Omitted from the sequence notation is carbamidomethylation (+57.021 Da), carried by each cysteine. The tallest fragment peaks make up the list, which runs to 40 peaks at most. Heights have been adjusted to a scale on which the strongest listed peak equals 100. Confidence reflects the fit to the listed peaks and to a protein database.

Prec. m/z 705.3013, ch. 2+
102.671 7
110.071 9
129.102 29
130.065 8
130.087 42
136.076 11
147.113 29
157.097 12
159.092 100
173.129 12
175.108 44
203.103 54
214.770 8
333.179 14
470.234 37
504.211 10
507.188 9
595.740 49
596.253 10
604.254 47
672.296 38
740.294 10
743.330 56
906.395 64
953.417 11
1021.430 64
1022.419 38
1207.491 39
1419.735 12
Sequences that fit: {"TTWDYASDHGEK": "secure"}
Chemical formula: C61H84N16O23
Mass error: -1.0 ppm
Bond coverage: 8 of 11
Source protein: Ceruloplasmin (CP, P00450)
Species: Homo sapiens
Observed mass: 1408.588 Da
Fragment ions:
159.092,imm. W
1021.430,y9
906.395,y8
743.330,y7
203.103,b2
595.740,y10-NH3++
604.254,y10++
175.108,a2
130.087,y1-NH3
1207.491,y10
672.296,y6
470.234,y4
129.102,y1-H2O
147.113,y1
333.179,y3
136.076,imm. Y
504.211,b4
110.071,imm. H

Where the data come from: The specimen is from Homo sapiens. Sample details: method: Q Exactive, LC-MS/MS. Fragmentation | HCD.